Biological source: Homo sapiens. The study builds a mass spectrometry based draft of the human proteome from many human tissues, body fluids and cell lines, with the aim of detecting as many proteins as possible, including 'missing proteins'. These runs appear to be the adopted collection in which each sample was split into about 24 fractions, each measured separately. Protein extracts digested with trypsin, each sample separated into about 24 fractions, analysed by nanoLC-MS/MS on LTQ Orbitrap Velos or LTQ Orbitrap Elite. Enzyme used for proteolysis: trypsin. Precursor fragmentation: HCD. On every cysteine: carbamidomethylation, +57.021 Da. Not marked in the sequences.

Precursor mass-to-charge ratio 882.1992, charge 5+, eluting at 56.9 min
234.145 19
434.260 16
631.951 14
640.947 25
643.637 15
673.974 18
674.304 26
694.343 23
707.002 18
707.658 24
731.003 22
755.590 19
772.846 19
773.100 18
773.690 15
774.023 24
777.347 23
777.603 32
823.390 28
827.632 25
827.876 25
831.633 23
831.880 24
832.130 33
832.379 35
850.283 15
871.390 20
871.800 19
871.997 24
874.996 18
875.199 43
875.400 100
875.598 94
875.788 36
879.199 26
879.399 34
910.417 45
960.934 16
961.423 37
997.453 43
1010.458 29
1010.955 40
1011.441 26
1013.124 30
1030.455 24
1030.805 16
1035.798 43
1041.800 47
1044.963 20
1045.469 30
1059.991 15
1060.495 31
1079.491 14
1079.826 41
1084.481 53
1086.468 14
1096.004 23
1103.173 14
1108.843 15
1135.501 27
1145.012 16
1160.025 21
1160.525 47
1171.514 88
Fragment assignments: 234.145: y_2 +SK, 434.260: y_4 +SL, 694.343: y_6 +EM, 823.390: y_7 +E, 910.417: y_8 +S, 997.453: y_9 +S, 1084.481: y_10 +S, 1171.514: y_11 +S, 1044.963: y_19^2+, 1145.012: y_21^2+ +AE, 960.934: b_16^2+, 640.947: b_16^3+, 1010.458: b_17^2+ +V, 673.974: b_17^3+, 1059.991: b_18^2+ +V, 707.002: b_18^3+, 1160.025: b_20^2+ +AE, 773.690: b_20^3+, 1041.800: b_27^3+, 1079.491: b_28^3+ +I, 674.304: b_17^3+ isotope, 774.023: b_20^3+ isotope, 1010.955: b_17^2+ isotope, 1045.469: y_19^2+ isotope, 1060.495: b_18^2+ isotope, 1079.826: b_28^3+ isotope, 1160.525: b_20^2+ isotope
Hits:
#1 QTDEIKDTRNESTQNCVVAEPEKM[Oxidation]ESSISSSSEEMSLSK, high
Modifications: oxidation on M24
Elemental formula: C175H292N50O76S3
Theoretical neutral mass: 4405.9683 Da
Precursor error: -2.0 ppm
Matched intensity: 44%
Bond coverage: 13 of 38
Species: Homo sapiens
Measured neutral mass: 4405.960 Da
Stretches of unproven order: Q1-C16, A19-E20, P21-S27, E34-M35, S36-L37, S38-K39